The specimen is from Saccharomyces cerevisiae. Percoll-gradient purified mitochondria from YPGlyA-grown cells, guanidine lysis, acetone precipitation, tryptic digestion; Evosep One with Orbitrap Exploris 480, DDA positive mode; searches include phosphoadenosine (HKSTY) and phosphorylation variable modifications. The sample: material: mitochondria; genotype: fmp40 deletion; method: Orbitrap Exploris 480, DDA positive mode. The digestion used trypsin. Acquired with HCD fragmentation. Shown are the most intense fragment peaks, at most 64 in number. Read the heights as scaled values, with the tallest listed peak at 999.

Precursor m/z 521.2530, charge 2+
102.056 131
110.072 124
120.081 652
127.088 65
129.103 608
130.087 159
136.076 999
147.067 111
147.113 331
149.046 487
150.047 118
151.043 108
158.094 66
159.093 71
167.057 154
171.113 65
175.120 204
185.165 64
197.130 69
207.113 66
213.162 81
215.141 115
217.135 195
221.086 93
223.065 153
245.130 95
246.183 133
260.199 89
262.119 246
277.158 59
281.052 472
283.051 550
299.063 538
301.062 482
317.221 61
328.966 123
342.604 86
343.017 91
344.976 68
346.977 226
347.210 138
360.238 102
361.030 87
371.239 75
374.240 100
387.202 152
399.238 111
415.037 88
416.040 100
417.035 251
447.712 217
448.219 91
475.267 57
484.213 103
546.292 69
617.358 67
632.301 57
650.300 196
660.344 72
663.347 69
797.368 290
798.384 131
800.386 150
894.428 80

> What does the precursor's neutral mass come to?
1040.491 Da, obtained as 2 × (m/z − 1.00728).

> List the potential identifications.
FPFEGETSK
Probability correct: 0.95
Alternative assignments: none in contention

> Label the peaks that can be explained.
147.113 y1 +K
650.300 y6
797.368 y7 +F
894.428 y8 +P
447.712 y8²⁺
245.130 b2 +FP
129.103 y1-H2O
130.087 y1-NH3
217.135 a2
102.056 E immonium
120.081 F immonium

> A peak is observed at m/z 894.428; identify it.
m/z 894.428 is identified as y8, representing the last 8 residues (PFEGETSK), charge 1+.

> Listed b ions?
b2.